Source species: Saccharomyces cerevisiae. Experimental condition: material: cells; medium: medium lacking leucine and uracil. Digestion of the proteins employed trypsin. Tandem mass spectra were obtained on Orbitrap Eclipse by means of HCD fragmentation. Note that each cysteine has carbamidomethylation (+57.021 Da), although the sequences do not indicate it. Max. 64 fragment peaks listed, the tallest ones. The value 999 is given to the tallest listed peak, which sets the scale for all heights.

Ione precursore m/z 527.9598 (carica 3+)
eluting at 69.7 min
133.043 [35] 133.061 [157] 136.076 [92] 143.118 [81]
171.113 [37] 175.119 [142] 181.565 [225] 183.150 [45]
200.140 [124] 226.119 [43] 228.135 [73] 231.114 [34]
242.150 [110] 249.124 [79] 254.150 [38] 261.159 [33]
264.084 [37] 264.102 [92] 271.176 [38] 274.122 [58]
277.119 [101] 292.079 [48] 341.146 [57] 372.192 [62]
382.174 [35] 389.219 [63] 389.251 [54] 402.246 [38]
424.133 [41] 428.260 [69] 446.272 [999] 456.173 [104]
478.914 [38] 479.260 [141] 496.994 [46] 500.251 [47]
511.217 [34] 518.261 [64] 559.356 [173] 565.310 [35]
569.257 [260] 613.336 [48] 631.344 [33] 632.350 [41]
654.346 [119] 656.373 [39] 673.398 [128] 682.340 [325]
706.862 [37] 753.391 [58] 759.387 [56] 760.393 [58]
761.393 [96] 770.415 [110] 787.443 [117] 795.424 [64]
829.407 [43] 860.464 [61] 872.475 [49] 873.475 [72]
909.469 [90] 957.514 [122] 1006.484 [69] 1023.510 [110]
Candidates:
- LPQDDILNNIGTLR (prob. 99%)
Elemental formula: C68H116N20O23
Calculated monoisotopic mass: 1580.8522 Da
Error: +3.4 ppm
Intensity explained: 58%
Bonds covered: 8 of 13
Protein match: Nucleolar pre-ribosomal-associated protein 1 (URB1, P34241)
Protein's organism: Saccharomyces cerevisiae
Order not fixed by the main ion series: L1-D5, T12-L13
Identified fragments: 175.119 y1, 389.251 y3, 446.272 y4, 559.356 y5, 673.398 y6, 787.443 y7, 569.257 b5, 682.340 b6, 795.424 b7, 909.469 b8, 1023.510 b9, 271.176 y2-NH3, 428.260 y4-H2O, 656.373 y6-NH3, 770.415 y7-NH3, 613.336 y11-H2O++, 1006.484 b9-NH3, 183.150 a2, 654.346 a6, 143.118 int. IG-CO, 171.113 int. IG, 200.140 int. LN-CO, 226.119 int. PQ, 228.135 int. LN, 341.146 int. PQD, 456.173 int. PQDD